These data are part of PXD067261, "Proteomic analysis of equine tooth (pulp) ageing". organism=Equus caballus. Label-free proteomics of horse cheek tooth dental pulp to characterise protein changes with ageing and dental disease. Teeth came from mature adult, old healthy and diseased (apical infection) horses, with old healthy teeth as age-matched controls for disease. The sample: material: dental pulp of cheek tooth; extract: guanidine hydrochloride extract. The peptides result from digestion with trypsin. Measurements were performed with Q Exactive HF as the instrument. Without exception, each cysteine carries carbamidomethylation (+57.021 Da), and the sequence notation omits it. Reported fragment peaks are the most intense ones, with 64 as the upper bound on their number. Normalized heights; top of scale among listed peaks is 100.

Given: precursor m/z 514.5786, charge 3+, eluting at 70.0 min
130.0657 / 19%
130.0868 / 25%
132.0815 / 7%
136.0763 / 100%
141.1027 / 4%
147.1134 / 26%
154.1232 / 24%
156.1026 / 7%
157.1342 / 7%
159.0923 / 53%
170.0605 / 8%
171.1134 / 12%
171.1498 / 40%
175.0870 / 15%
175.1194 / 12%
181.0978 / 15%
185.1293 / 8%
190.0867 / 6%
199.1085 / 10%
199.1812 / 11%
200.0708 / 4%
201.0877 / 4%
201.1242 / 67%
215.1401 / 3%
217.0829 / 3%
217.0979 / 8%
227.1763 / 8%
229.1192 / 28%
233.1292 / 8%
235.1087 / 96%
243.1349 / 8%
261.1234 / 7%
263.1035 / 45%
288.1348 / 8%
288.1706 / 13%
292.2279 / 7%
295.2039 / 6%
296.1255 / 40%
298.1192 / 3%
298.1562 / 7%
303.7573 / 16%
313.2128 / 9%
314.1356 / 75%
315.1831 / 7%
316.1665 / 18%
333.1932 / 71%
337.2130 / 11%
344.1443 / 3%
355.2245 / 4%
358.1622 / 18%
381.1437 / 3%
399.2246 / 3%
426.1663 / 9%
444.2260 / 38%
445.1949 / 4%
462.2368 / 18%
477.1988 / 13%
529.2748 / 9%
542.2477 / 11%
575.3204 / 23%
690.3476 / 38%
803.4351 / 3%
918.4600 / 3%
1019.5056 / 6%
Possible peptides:
* DFYPTDIDIEWK [99%]
Modifications: none
Calculated mass: 1540.7086 Da
Backbone bonds with an ion: 10 of 11
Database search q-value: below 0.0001
Stretches of unproven order: D1-F2
What each peak is: {"y1-NH3": 130.0868, "Y immonium": 136.0763, "y1": 147.1134, "W immonium": 159.0923, "int PT-CO": 171.1134, "int PT-H2O": 181.0978, "int PT": 199.1085, "int DI-CO": 201.1242, "int IE-CO": 215.1401, "int TD": 217.0829, "int DI": 229.1192, "int YP-CO": 233.1292, "a2": 235.1087, "int IE": 243.1349, "int YP": 261.1234, "b2": 263.1035, "int PTD-H2O": 296.1255, "int PTD": 314.1356, "y2-H2O": 315.1831, "y2-NH3": 316.1665, "y2": 333.1932, "int DID": 344.1443, "int DIE": 358.1622, "b3": 426.1663, "y3-H2O": 444.2260, "int TDID": 445.1949, "y3": 462.2368, "int YPTD": 477.1988, "int PTDID": 542.2477, "y4": 575.3204, "y5": 690.3476, "y6": 803.4351, "y7": 918.4600, "y8": 1019.5056}